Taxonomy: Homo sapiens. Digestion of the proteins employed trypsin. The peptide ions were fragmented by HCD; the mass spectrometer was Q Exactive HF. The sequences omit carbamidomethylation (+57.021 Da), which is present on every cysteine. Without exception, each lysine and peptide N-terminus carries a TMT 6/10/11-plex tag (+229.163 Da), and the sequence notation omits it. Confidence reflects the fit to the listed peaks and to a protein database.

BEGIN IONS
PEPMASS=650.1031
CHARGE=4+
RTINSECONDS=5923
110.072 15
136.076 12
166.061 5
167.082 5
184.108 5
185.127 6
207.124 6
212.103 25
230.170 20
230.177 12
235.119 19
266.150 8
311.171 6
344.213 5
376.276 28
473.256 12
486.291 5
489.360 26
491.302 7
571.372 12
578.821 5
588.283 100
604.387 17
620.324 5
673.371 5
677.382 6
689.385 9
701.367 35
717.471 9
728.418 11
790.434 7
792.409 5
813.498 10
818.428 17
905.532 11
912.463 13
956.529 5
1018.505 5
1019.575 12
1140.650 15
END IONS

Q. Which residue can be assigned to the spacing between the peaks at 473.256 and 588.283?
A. Observed 115.027, residue mass 115.027, matched to aspartate (D).

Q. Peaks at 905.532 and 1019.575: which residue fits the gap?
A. The peaks are 114.043 apart, matching asparagine (N) with residue mass 114.043.

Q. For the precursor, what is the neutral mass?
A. 2596.383 Da, where the mass equals 4 times (m/z − 1.00728).

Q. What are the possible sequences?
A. {"NEDIPNVAVYPHNGMIDLK": "secure"}

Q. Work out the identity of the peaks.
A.
b3 588.283
b4 701.367
y1 376.276
y2 489.360
int(PN) 212.103
cleaved tag 230.170
int(PH) 235.119
y3 604.387
Imm-H 110.072
b6 912.463
b2 473.256
y7 1019.575
Imm-Y 136.076
y6 905.532
y4 717.471
int(PH-CO) 207.124
int(PNV) 311.171
y8 2+ 578.821
b1 344.213
a4 673.371
int(PN-CO) 184.108

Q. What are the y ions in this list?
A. y1, y2, y3, y4, y6, y7 and y8.

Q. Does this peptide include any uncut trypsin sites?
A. Missed cleavages: none.